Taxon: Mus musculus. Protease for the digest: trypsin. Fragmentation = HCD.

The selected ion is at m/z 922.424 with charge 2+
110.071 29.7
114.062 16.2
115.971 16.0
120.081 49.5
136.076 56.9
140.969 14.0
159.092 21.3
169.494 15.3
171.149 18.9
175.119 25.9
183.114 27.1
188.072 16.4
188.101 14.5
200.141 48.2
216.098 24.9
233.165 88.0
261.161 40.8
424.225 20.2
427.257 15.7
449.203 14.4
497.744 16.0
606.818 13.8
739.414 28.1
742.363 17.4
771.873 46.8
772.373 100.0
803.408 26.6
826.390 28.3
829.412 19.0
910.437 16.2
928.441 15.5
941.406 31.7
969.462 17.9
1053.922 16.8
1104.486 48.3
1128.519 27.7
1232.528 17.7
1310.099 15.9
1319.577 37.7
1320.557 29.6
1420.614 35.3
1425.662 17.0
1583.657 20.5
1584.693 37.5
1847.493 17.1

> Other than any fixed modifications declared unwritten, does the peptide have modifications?
Yes, modified as follows: carbamidomethylation on C10.

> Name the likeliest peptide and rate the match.
FIYTSQYDNC(cam)LTYR [0.99]

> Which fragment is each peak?
immonium F 120.08, immonium Y 136.08, y1 175.12, a2 233.17, b2 261.16, b3 424.23, y6 826.39, y7 941.41, y8 1104.49, y9 1232.53, y10 1319.58, y11 1420.61, y12 1583.66

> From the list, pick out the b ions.
b2 and b3.

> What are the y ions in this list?
y1, y6, y7, y8, y9, y10, y11 and y12.

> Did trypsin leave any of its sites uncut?
Zero missed sites.

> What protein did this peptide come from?
F-box only protein 31 (Fbxo31, Q3TQF0), residues 260 to 273.